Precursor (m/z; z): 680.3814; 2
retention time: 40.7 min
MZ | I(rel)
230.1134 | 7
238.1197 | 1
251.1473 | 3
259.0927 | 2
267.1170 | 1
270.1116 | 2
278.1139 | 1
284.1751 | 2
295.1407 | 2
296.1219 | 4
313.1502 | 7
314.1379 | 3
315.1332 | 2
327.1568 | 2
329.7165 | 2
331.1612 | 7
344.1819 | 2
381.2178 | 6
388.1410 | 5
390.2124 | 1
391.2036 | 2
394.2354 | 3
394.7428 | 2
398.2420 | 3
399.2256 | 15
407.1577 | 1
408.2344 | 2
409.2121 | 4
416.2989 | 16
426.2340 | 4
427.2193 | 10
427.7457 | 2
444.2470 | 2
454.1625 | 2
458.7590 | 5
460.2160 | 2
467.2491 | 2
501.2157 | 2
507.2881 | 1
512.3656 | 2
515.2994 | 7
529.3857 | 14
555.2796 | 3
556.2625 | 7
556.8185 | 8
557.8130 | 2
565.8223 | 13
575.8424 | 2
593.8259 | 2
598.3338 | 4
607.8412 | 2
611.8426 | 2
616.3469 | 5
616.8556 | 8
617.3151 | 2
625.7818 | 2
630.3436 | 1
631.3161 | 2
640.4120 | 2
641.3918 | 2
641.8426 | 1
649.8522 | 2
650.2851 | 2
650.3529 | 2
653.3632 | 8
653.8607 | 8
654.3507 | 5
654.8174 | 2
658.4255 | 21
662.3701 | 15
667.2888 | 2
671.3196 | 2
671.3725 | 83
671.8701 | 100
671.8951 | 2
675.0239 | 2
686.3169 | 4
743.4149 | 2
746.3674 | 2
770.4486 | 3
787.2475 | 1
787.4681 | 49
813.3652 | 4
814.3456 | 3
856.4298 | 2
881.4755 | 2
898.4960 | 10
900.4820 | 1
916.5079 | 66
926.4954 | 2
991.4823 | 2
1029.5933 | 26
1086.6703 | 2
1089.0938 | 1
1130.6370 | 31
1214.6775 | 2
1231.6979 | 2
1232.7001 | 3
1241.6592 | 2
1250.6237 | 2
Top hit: QTTIEEELLKR (confidence 0.99)
Modifications: none
Elemental formula: C58H102N16O21
Error: +5.7 ppm
Order not fixed by the main ion series: L9-R11
Interpreted peaks:
| m/z | ion |
|---|---|
| 416.2989 | y3 |
| 529.3857 | y4 |
| 658.4255 | y5 |
| 329.7165 | y5(2+) |
| 787.4681 | y6 |
| 394.2354 | y6(2+) |
| 916.5079 | y7 |
| 458.7590 | y7(2+) |
| 1029.5933 | y8 |
| 515.2994 | y8(2+) |
| 1130.6370 | y9 |
| 565.8223 | y9(2+) |
| 1231.6979 | y10 |
| 616.3469 | y10(2+) |
| 230.1134 | b2 |
| 331.1612 | b3 |
| 444.2470 | b4 |
| 640.4120 | y5-18 |
| 641.3918 | y5-17 |
| 770.4486 | y6-17 |
| 898.4960 | y7-18 |
| 556.8185 | y9-18(2+) |
| 1214.6775 | y10-17 |
| 607.8412 | y10-17(2+) |
| 313.1502 | b3-18 |
| 314.1379 | b3-17 |
| 426.2340 | b4-18 |
| 427.2193 | b4-17 |
| 555.2796 | b5-18 |
| 556.2625 | b5-17 |
| 813.3652 | b7-18 |
| 814.3456 | b7-17 |
| 671.3725 | precursor-18(2+) |
| 671.8701 | precursor-17(2+) |
| 259.0927 | int EE |
| 344.1819 | int TIE |
| 501.2157 | int IEEE |

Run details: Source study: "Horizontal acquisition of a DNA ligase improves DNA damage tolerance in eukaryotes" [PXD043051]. Organism(s): Adineta vaga. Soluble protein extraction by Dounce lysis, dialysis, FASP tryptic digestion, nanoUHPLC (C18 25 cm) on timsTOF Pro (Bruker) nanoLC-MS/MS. Sample conditions: material: whole animal soluble protein extract. The protein sample was treated with trypsin for digestion. MS used: timsTOF Pro.